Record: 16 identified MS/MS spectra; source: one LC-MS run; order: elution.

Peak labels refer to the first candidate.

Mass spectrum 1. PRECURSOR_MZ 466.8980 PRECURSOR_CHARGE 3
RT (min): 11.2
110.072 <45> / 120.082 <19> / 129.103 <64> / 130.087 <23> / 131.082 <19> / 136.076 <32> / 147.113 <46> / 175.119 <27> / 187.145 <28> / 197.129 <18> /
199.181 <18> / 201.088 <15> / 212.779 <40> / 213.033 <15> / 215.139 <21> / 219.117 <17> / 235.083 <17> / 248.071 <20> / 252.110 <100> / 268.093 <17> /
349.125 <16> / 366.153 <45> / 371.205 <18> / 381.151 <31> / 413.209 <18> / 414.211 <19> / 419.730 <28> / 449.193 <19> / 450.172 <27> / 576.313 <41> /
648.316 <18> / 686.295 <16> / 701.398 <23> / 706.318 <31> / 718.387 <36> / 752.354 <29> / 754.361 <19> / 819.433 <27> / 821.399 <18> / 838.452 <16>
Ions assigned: 147.113 (y(1) +K), 701.398 (y(6)), 838.452 (y(7) +H), 419.730 (y(7)++), 576.313 (y(10)++ +AEL), 248.071 (b(2) +SC[Carbamidomethyl]), 129.103 (y(1)-H2O), 130.087 (y(1)-NH3), 110.072 (immonium H)
Assignment: SC[Carbamidomethyl]AELHQNVNVK, good

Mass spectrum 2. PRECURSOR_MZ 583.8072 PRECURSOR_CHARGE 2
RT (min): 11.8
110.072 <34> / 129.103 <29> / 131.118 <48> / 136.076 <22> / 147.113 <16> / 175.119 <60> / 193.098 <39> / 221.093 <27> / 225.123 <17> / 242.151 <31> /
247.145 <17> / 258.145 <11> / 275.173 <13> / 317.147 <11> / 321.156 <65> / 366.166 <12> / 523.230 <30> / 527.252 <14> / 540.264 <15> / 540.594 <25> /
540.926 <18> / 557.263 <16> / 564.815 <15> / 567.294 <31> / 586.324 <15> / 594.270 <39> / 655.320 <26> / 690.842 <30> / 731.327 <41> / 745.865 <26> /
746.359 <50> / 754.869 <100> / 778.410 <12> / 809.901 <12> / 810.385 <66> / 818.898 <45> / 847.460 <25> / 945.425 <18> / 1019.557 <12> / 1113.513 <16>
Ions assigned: 147.113 (y(1) +K), 275.173 (y(2) +Q), 847.460 (y(7)), 221.093 (b(2) +GY), 129.103 (y(1)-H2O), 258.145 (y(2)-NH3), 193.098 (a(2)), 136.076 (immonium Y)
Assignment: GYVTDIKDQK, good

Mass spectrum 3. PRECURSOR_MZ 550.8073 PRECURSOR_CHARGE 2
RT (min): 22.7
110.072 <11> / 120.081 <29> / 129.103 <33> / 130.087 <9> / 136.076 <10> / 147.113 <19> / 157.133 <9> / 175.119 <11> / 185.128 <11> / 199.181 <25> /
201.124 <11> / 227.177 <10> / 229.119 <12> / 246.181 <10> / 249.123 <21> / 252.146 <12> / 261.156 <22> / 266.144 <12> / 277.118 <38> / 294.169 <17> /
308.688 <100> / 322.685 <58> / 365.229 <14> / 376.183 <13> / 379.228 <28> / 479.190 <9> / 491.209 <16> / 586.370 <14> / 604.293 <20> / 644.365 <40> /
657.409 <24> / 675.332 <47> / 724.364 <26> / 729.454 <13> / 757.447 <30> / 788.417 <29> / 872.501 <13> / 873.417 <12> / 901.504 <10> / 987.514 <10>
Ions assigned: 175.119 (y(1) +R), 586.370 (y(5)), 657.409 (y(6) +A), 872.501 (y(8) +SQ), 987.514 (y(9) +D), 229.119 (b(2) +LD), 201.124 (a(2))
Assignment: LDSQAAQLVR, good

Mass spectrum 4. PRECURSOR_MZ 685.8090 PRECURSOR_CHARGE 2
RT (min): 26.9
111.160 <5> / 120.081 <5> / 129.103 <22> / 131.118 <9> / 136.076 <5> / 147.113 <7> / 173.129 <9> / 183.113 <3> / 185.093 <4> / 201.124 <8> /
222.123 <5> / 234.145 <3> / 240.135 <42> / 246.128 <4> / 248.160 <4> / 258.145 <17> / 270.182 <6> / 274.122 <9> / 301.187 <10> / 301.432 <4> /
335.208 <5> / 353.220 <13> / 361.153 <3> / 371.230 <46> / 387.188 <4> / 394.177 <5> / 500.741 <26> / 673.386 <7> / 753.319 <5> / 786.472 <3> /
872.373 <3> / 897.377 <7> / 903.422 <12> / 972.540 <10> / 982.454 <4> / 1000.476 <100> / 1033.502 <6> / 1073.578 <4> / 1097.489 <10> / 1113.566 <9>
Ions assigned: 147.113 (y(1) +K), 234.145 (y(2) +S), 394.177 (y(3) +C[Carbamidomethyl]), 897.377 (y(7)), 1097.489 (y(9) +SI), 274.122 (b(2) +LC[Carbamidomethyl]), 361.153 (b(3) +S), 129.103 (y(1)-H2O), 1033.502 (y(9)-CH4SO), 246.128 (a(2))
Assignment: LC[Carbamidomethyl]SIDQM[Oxidation]LC[Carbamidomethyl]SK, good

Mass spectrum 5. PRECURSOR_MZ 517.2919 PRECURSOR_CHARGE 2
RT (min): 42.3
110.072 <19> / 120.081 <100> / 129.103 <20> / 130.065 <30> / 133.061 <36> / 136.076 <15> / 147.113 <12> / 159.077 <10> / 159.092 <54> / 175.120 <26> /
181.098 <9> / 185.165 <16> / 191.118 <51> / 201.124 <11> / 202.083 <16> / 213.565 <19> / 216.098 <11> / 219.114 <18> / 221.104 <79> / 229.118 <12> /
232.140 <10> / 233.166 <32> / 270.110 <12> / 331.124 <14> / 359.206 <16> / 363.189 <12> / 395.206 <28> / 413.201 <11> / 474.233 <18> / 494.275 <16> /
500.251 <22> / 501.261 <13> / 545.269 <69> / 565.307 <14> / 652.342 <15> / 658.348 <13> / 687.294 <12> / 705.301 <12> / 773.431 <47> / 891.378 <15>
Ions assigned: 175.120 (y(1) +R), 232.140 (y(2) +G), 773.431 (y(8)), 233.166 (a(2)), 120.081 (immonium F)
Assignment: LFGGQSVLGR, good

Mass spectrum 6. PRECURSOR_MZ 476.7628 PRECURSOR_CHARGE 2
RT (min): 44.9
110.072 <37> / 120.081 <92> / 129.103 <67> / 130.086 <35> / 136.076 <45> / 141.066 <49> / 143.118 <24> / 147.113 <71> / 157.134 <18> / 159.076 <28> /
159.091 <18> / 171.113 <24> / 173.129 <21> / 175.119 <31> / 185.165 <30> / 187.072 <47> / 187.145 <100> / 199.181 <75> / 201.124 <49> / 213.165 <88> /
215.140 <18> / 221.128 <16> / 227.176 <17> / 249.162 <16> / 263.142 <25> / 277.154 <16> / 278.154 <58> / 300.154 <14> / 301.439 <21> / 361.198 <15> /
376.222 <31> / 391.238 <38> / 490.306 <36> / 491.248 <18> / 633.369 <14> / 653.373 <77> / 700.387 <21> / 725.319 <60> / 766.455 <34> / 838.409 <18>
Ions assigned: 147.113 (y(1) +K), 278.154 (y(2) +M), 391.238 (y(3) +I), 490.306 (y(4) +V), 653.373 (y(5) +Y), 766.455 (y(6) +I), 187.072 (b(2) +AD), 300.154 (b(3) +I), 129.103 (y(1)-H2O), 130.086 (y(1)-NH3), 159.076 (a(2)), 376.222 (internal-IYV), 491.248 (internal-DIYV), 136.076 (immonium Y)
Assignment: ADIYVIMK, firm

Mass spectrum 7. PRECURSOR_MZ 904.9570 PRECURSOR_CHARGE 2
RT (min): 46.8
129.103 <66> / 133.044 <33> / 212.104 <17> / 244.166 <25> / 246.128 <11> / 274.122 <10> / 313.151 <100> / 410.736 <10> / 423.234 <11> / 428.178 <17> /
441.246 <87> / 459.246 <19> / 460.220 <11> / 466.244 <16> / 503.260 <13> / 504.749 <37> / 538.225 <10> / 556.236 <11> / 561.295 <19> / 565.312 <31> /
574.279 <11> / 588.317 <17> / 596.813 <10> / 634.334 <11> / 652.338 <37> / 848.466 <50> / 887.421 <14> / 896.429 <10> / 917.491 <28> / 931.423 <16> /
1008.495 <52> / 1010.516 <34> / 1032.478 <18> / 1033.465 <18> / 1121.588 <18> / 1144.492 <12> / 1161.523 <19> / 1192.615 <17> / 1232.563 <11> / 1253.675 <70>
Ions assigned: 244.166 (y(2) +PK), 574.279 (y(6)), 1253.675 (y(13)), 212.104 (b(2) +NP), 428.178 (b(4) +DT), 556.236 (b(5) +Q), 129.103 (y(1)-H2O), 538.225 (b(5)-H2O)
Assignment: NPDTQPGGELLLGGTDPK, good

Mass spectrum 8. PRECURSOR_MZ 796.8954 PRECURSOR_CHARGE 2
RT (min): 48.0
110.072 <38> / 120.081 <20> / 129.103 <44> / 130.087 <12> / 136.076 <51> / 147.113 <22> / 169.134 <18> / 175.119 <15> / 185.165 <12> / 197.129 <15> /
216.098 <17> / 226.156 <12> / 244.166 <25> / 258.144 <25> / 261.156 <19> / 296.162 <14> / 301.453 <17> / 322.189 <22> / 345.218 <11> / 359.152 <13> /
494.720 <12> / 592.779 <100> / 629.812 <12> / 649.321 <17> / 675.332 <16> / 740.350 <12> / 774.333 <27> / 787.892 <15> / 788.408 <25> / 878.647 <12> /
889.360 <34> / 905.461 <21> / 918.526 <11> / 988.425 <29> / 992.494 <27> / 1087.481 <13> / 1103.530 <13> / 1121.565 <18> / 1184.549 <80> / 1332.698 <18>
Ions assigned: 175.119 (y(1) +R), 774.333 (y(6)), 889.360 (y(7) +D), 988.425 (y(8) +V), 494.720 (y(8)++), 1184.549 (y(10) +PV), 592.779 (y(10)++), 649.321 (y(11)++ +L), 296.162 (b(3) +[Gln->pyro-Glu]-QAL), 787.892 (p-H2O++), 169.134 (internal-PV-CO), 197.129 (internal-PV), 216.098 (internal-NT), 110.072 (immonium H)
Assignment: [Gln->pyro-Glu]-QALLPVVDHNTC[Carbamidomethyl]SR, firm

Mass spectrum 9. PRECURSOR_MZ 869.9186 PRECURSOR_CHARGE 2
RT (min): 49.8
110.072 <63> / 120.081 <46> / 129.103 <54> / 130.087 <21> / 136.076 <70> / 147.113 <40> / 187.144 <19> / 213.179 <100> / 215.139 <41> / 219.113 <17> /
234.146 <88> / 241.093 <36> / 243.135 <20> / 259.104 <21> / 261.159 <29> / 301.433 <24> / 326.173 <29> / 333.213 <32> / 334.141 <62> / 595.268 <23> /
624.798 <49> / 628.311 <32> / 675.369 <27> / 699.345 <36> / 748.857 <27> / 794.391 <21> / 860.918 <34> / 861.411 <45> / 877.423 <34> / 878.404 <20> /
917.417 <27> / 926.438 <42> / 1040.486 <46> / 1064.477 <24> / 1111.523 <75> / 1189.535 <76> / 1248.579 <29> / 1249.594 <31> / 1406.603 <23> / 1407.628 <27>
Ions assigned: 147.113 (y(1) +K), 234.146 (y(2) +S), 333.213 (y(3) +V), 675.369 (y(6) +LND), 877.423 (y(8) +SD), 1040.486 (y(9) +Y), 1111.523 (y(10) +A), 1248.579 (y(11) +H), 624.798 (y(11)++), 748.857 (y(13)++ +TF), 243.135 (b(2) +EI), 628.311 (b(5) +TFH), 699.345 (b(6) +A), 1064.477 (b(9) +YSD), 1406.603 (b(12) +LND), 129.103 (y(1)-H2O), 130.087 (y(1)-NH3), 326.173 (b(3)-H2O), 215.139 (a(2)), 860.918 (p-H2O++), 861.411 (p-NH3++), 110.072 (immonium H), 120.081 (immonium F), 136.076 (immonium Y)
Assignment: EITFHAYSDLNDVSK, firm

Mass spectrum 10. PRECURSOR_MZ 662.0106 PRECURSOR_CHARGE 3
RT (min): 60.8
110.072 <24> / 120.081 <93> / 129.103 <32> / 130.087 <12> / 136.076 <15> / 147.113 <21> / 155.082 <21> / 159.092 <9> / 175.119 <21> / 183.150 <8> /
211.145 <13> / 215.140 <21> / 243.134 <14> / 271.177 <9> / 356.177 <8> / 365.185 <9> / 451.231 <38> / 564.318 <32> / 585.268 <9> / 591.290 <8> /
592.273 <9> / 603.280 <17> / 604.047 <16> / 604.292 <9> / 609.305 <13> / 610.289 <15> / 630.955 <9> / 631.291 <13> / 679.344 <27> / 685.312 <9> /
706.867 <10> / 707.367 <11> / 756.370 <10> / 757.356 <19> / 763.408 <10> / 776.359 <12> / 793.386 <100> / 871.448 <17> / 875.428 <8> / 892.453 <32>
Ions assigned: 175.119 (y(1) +R), 706.867 (y(11)++), 763.408 (y(12)++ +L), 871.448 (y(14)++ +SE), 243.134 (b(2) +LE), 591.290 (y(9)-NH3++), 215.140 (a(2)), 110.072 (immonium H), 159.092 (immonium W), 707.367 (y(11)++ M+1)
Assignment: LESELTIDKLHEWTNR, good

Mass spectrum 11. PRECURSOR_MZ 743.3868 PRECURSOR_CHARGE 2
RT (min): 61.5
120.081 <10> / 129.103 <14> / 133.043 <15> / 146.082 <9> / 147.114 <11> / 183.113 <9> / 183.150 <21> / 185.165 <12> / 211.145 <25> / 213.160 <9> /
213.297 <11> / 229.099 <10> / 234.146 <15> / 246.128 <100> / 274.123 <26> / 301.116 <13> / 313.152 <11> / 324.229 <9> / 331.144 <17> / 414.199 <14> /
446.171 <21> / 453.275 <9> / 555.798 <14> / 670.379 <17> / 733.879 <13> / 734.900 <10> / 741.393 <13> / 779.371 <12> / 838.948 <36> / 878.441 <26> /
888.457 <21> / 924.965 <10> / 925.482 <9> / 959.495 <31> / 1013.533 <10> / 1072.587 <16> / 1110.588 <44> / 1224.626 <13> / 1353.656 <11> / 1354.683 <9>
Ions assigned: 147.114 (y(1) +K), 741.393 (y(6)), 888.457 (y(7) +F), 959.495 (y(8) +A), 1072.587 (y(9) +L), 414.199 (b(5)), 129.103 (y(1)-H2O), 1354.683 (y(12)-NH3), 120.081 (immonium F)
Assignment: GGIDALAFSLEHQK, good

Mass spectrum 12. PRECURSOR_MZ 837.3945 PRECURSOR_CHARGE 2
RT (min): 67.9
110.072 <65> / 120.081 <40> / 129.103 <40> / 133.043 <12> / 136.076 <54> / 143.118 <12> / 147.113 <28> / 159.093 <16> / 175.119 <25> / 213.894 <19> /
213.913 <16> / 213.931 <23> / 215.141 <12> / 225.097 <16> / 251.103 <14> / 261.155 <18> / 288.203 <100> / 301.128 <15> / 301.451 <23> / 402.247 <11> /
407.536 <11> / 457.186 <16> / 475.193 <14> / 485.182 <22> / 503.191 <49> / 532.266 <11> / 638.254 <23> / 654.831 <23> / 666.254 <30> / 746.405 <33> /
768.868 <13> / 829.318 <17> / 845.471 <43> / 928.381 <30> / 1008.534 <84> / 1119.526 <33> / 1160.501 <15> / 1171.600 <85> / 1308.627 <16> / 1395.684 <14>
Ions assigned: 175.119 (y(1) +R), 288.203 (y(2) +L), 532.266 (y(4) +ED), 746.405 (y(6) +TI), 845.471 (y(7) +V), 1008.534 (y(8) +Y), 1171.600 (y(9) +Y), 654.831 (y(10)++ +H), 1395.684 (y(11) +S), 503.191 (b(4)), 666.254 (b(5) +Y), 829.318 (b(6) +Y), 928.381 (b(7) +V), 485.182 (b(4)-H2O), 251.103 (a(2)), 475.193 (a(4)), 638.254 (a(5)), 215.141 (internal-TI), 225.097 (internal-SH), 301.128 (internal-HY), 110.072 (immonium H), 136.076 (immonium Y)
Assignment: DYSHYYVTIEDLR, firm

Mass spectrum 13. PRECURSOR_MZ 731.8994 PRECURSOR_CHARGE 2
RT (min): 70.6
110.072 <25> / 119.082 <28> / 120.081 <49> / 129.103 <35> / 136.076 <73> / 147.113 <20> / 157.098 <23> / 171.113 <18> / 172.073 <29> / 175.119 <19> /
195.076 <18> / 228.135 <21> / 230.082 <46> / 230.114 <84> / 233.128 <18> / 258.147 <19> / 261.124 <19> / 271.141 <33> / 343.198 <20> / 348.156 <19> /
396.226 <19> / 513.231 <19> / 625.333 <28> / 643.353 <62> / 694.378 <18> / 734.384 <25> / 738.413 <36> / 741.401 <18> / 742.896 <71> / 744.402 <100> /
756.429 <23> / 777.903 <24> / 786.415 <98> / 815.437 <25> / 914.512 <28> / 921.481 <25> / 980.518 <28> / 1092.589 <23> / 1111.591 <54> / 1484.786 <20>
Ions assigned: 147.113 (y(1) +K), 1092.589 (y(9)), 171.113 (b(2) +LG), 258.147 (b(3) +S), 129.103 (y(1)-H2O), 120.081 (immonium F)
Assignment: LGSLDFNLLNTQK, good

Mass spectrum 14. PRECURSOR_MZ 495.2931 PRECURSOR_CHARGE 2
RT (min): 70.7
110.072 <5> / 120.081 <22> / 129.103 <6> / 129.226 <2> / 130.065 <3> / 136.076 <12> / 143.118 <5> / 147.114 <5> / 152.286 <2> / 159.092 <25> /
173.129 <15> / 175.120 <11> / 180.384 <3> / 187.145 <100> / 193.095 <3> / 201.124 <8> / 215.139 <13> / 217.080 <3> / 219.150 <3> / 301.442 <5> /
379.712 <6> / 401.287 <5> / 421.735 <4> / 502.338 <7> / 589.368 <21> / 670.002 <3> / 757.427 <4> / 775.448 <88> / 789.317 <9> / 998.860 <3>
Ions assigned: 175.120 (y(1) +R), 401.287 (y(3) +LL), 502.338 (y(4) +T), 589.368 (y(5) +S), 775.448 (y(6) +W), 215.139 (b(2) +TI), 379.712 (y(6)-NH3++), 187.145 (a(2)), 159.092 (immonium W)
Assignment: TIWSTLLR, firm

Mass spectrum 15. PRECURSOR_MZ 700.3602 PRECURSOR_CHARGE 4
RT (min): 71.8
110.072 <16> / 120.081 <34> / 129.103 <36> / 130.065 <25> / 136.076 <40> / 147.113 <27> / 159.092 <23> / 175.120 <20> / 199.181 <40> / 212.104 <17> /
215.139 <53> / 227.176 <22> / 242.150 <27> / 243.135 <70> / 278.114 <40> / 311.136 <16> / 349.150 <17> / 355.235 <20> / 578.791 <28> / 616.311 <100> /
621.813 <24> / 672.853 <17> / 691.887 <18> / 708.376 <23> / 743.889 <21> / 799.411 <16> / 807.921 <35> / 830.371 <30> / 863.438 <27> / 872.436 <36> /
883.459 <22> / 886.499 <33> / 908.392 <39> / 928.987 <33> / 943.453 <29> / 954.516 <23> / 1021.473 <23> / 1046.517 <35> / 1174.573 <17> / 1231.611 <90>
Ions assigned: 175.120 (y(1) +R), 908.392 (y(7)), 1021.473 (y(8) +L), 1231.611 (y(10) +PL), 616.311 (y(10)++), 672.853 (y(11)++ +L), 708.376 (y(12)++ +A), 743.889 (y(13)++ +A), 807.921 (y(14)++ +Q), 278.114 (b(2) +YN), 349.150 (b(3) +A), 830.371 (b(8)), 943.453 (b(9) +L), 799.411 (y(14)-NH3++), 863.438 (y(15)-NH3++), 199.181 (internal-LL-CO), 215.139 (internal-LT), 227.176 (internal-LL), 242.150 (internal-LQ), 355.235 (internal-LLQ), 136.076 (immonium Y)
Assignment: YNAPDTPALLQQAALPLLTNDDC[Carbamidomethyl]KR, firm

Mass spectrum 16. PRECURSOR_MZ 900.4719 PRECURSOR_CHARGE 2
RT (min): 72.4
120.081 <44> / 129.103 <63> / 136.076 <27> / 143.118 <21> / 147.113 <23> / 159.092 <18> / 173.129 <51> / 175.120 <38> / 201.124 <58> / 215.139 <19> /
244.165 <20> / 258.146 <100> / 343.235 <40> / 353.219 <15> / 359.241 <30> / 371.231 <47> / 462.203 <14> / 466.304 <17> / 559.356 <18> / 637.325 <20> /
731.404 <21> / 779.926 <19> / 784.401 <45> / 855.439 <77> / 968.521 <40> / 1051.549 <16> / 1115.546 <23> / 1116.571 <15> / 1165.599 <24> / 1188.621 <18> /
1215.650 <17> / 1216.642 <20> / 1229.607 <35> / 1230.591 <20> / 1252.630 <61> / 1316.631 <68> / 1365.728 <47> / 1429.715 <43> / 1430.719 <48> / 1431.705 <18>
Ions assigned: 175.120 (y(1) +R), 359.241 (y(3) +LA), 637.325 (y(5) +YD), 784.401 (y(6) +F), 855.439 (y(7) +A), 968.521 (y(8) +I), 1115.546 (y(9) +M[Oxidation]), 1229.607 (y(10) +N), 1316.631 (y(11) +S), 1429.715 (y(12) +L), 201.124 (b(2) +TV), 258.146 (b(3) +G), 371.231 (b(4) +I), 1165.599 (y(10)-CH4SO), 1252.630 (y(11)-CH4SO), 1365.728 (y(12)-CH4SO), 353.219 (b(4)-H2O), 466.304 (b(5)-H2O), 173.129 (a(2)), 343.235 (a(4)), 462.203 (internal-LSNM[Oxidation]), 120.081 (immonium F), 136.076 (immonium Y), 1430.719 (y(12) M+1)
Assignment: TVGILSNM[Oxidation]IAFYDLAR, firm

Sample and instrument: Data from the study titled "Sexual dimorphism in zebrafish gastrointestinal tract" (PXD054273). The sample is from Danio rerio. Label-free proteomics of the zebrafish gastrointestinal tract to identify proteins underlying sexual dimorphism in digestion, absorption and drug metabolism. Cleaved with trypsin. Instrument used: Q Exactive HF. Fragmentation used: HCD.